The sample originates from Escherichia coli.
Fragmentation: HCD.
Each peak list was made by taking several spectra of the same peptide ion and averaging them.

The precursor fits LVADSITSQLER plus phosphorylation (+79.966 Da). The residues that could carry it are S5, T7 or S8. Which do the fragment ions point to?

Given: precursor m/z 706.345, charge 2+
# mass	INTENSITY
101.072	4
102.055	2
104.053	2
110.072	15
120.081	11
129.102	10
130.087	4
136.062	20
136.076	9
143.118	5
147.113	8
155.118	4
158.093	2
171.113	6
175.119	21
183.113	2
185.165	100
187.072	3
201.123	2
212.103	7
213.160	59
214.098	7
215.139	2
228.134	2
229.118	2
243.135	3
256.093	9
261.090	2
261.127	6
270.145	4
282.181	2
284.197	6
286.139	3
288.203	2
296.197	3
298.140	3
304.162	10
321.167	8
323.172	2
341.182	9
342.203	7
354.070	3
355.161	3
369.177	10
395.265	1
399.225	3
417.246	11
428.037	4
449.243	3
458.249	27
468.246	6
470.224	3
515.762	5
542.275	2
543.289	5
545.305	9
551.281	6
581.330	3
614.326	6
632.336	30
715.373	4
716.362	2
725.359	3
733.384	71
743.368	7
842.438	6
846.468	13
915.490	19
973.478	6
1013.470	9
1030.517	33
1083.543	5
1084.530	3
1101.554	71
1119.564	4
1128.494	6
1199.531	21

The peptide is LVADS[Phospho]ITSQLER; the site is S5. Judged by y6+ at 733.384 and y7+ at 846.468, the fit is to S5 and not to T7. S5 fits y5+ at 632.336, y6+ at 733.384 and y7+ at 846.468; the alternative, S8, fails to.

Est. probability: 99%
Identified fragments: 185.165 a2+ | 733.384 y6+ | 1101.554 y10-H3PO4+ | 213.160 b2+ | 1030.517 y9-H3PO4+ | 632.336 y5+ | 458.249 y8-H3PO4++ | 1199.531 y10+ | 175.119 y1+ | 915.490 y8-H3PO4+ | 846.468 y7+ | 417.246 y3+ | 304.162 y2+ | 545.305 y4+ | 1013.470 y8+ | 551.281 y10-H3PO4++ | 284.197 b3+ | 1128.494 y9+ | 468.246 b5-H3PO4+ | 171.113 int(VA) | 614.326 y5-H2O+ | 143.118 int(VA-CO) | 515.762 y9-H3PO4++ | 101.072 Q immonium | 715.373 y6-H2O+ | 286.139 int(VAD) | 399.225 b4+ | 187.072 int(AD) | 581.330 b6-H3PO4+ | 243.135 int(LE) | 354.070 int(ADS[Phospho]) | 102.055 E immonium | 716.362 y6-NH3+ | 158.093 y1-NH3+ | 215.139 int(IT)